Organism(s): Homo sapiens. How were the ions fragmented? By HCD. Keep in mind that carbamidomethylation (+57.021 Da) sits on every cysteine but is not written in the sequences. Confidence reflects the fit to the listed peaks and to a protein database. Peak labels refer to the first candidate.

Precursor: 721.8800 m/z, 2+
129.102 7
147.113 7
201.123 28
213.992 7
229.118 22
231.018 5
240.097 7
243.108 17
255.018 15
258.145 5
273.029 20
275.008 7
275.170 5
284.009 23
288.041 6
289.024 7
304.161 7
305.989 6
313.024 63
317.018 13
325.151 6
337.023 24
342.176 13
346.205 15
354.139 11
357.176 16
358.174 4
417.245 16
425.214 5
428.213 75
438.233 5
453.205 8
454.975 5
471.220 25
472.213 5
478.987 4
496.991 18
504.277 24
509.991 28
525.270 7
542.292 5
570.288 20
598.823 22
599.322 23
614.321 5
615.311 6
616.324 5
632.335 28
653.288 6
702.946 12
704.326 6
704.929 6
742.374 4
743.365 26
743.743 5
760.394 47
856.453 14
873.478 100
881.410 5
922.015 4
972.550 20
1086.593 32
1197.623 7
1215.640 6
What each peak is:
y1-H2O: 129.102
y1: 147.113
a2: 201.123
b2: 229.118
int QN: 243.108
y2-NH3: 258.145
y2: 275.170
int QNV: 342.176
y3: 346.205
b3: 357.176
int QSAA: 358.174
y4: 417.245
b4-H2O: 453.205
b4: 471.220
y5: 504.277
a5: 542.292
b5: 570.288
y11-H2O++: 598.823
y11-H2O++ isotope: 599.322
y6-H2O: 614.321
y6-NH3: 615.311
y6: 632.335
y7-NH3: 743.365
y7: 760.394
y8-NH3: 856.453
y8: 873.478
y9: 972.550
y10: 1086.593
y11-NH3: 1197.623
Sequences that fit:
* VEQNVLQQSAAQK, 90%
Mods: none; Calculated monoisotopic mass: 1441.7525 Da; Precursor error: -4.9 ppm; Matched intensity: 56%; Backbone bonds with an ion: 11 of 12; Source protein: Ubiquitin carboxyl-terminal hydrolase 25 (USP25, Q9UHP3); Position in protein: 3-15; Order taken from the database: V1-E2